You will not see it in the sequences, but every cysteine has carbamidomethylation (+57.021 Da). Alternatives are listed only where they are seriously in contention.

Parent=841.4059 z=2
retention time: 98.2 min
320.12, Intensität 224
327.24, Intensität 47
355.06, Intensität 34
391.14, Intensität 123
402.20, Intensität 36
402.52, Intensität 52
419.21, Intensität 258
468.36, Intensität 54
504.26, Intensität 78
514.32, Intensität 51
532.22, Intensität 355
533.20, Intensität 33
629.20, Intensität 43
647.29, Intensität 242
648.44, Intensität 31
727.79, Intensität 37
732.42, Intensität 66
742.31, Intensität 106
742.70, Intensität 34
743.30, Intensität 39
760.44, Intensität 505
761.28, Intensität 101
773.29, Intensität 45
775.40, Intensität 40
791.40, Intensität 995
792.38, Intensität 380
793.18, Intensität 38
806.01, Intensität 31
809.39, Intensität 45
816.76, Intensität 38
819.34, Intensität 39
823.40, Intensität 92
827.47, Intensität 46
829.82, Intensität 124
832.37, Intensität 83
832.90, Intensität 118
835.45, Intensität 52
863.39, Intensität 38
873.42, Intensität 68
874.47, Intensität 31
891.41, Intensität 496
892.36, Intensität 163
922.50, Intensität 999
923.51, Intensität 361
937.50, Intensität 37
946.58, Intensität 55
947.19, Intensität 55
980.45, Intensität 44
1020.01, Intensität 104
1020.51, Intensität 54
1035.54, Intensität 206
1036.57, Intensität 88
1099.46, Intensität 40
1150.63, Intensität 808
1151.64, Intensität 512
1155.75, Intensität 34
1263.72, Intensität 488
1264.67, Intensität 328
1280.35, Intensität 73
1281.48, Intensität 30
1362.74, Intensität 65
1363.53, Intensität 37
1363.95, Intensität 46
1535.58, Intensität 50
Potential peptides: {"M(+15.99)GDVIDIMPYEGVVK": 0.99}
Mods: oxidation on M1
Elemental formula: C74H120N16O24S2
Monoisotopic mass: 1680.8103 Da
Precursor mass error: -7.7 ppm
Share of listed intensity explained: 83%
Cleavages seen: 6 of 14
Taxon: Prymnesium parvum
Observed mass: 1680.797 Da
Peak identities: 320.12 -> b3; 327.24 -> y3-H2O; 391.14 -> a4; 419.21 -> b4; 504.26 -> a5; 532.22 -> b5; 533.20 -> b5 13C; 629.20 -> b6-H2O; 647.29 -> b6; 648.44 -> b6 13C; 732.42 -> a7; 742.31 -> b7-H2O; 760.44 -> b7; 761.28 -> b7 13C; 791.40 -> y7; 792.38 -> y7 13C; 832.37 -> p-H2O 2+; 863.39 -> a8; 873.42 -> b8-H2O; 874.47 -> b8-H2O 13C; 891.41 -> b8; 892.36 -> b8 13C; 922.50 -> y8; 923.51 -> y8 13C; 1035.54 -> y9; 1036.57 -> y9 13C; 1150.63 -> y10; 1151.64 -> y10 13C; 1263.72 -> y11; 1264.67 -> y11 13C; 1362.74 -> y12

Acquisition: Sample: Prymnesium parvum. Sample details: strain: 12B1; material: lyophilized cell pellet; extract: tryptic peptides (urea/SDS lysate). Proteolysis was carried out with trypsin. Instrument: Orbitrap Fusion (fragmentation by CID). The fragment scans are low resolution (about ±0.5 m/z).